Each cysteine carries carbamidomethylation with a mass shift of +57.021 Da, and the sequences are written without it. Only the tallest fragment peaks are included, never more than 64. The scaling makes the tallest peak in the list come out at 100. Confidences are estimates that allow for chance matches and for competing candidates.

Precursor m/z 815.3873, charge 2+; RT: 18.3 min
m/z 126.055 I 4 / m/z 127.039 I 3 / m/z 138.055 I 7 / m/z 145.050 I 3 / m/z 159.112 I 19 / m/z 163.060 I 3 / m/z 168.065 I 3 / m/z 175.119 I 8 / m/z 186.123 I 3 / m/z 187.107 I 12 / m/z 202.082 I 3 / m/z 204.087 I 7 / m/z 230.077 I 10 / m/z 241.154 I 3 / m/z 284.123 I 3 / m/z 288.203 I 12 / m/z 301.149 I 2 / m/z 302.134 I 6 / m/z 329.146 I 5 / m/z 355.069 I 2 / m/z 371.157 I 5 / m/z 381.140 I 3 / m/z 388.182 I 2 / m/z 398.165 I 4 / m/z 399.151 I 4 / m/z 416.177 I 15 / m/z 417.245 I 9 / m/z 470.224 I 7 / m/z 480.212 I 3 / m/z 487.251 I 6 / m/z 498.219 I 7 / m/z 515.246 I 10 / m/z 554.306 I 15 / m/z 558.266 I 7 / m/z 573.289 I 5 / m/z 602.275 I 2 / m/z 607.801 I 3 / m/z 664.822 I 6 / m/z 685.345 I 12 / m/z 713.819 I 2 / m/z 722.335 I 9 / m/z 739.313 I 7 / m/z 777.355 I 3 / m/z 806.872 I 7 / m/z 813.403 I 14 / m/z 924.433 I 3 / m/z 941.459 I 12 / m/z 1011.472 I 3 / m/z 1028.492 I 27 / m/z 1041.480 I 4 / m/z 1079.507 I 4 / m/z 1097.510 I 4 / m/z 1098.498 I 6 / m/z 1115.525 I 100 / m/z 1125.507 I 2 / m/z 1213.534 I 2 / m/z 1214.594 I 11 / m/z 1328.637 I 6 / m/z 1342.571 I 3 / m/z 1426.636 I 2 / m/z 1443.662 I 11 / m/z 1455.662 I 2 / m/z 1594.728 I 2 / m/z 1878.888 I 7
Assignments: y1 +R (175.119); y2 +I (288.203); y3 +E (417.245); y4 +H (554.306); y5 +M (685.345); y6 +Q (813.403); y7 +Q (941.459); y8 +S (1028.492); y9 +S (1115.525); y9^2+ (558.266); y10 +V (1214.594); y10^2+ (607.801); y11 +N (1328.637); y11^2+ (664.822); y12 +D (1443.662); y12^2+ (722.335); b2 +SV (187.107); b3 +D (302.134); b4 +N (416.177); b5 +V (515.246); b6 +S (602.275); b11 (1213.534); b12 +E (1342.571); b13 +I (1455.662); y7-NH3 (924.433); y8-NH3 (1011.472); y9-H2O (1097.510); y9-NH3 (1098.498); y12-NH3 (1426.636); y12-NH3^2+ (713.819); b3-H2O (284.123); b4-H2O (398.165); b4-NH3 (399.151); b5-NH3 (498.219); a2 (159.112); a4 (388.182); a5 (487.251); parent-NH3^2+ (806.872); internal DN-CO (202.082); internal DN (230.077); internal NVS (301.149); internal VDN (329.146)
Candidate: SVDNVSSQQMHEIR
Reliability: secure
Other candidates: none found
PTMs: none; Theoretical neutral mass: 1628.7577 Da; Explained intensity: 82%; Bond coverage: 12 of 13; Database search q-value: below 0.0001; Protein match: 60S acidic ribosomal protein P0 (SMACR_00356, A0A8S8ZQ76)

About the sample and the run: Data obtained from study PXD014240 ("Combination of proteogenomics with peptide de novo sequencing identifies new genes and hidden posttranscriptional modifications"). The sample derives from Sordaria macrospora. Recorded for this sample: strain: R19027 (wild type); genotype: wild type; genome: PRJNA391581; material: mycelium; time: 7 days; medium: BMM liquid medium; method: trypsin digestion, pH 8. Digested with trypsin.